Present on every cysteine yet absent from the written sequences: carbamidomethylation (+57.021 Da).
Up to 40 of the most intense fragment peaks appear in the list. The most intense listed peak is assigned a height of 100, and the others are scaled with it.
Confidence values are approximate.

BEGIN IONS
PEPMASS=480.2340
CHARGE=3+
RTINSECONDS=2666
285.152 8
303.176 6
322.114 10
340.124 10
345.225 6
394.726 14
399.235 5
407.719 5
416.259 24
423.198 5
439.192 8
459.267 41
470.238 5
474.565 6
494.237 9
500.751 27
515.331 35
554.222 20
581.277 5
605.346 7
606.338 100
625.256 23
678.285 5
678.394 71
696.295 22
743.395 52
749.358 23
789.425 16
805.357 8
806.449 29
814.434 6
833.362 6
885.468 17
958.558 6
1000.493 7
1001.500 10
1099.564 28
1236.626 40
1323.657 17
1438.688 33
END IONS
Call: DSHVDAAHFNLGR (0.99)
Modifications: none | Calculated monoisotopic mass: 1437.6749 Da | Precursor mass error: +3.6 ppm | Matched intensity: 64% | Backbone bonds with an ion: 10 of 12 | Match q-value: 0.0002 | Observed mass: 1437.680 Da
Peak identities: 345.225 (y3 +LGR) | 459.267 (y4 +N) | 606.338 (y5 +F) | 743.395 (y6 +H) | 814.434 (y7 +A) | 407.719 (y7 2+) | 885.468 (y8 +A) | 1000.493 (y9 +D) | 500.751 (y9 2+) | 1099.564 (y10 +V) | 1236.626 (y11 +H) | 1323.657 (y12 +S) | 340.124 (b3 +DSH) | 439.192 (b4 +V) | 554.222 (b5 +D) | 625.256 (b6 +A) | 696.295 (b7 +A) | 833.362 (b8 +H) | 322.114 (b3-H2O) | 678.285 (b7-H2O) | 805.357 (a8) | 1438.688 (precursor) | 423.198 (internal HVDA)

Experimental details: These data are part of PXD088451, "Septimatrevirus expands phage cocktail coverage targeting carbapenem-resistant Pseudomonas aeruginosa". Cleavage enzyme: trypsin. Measured on timsTOF HT.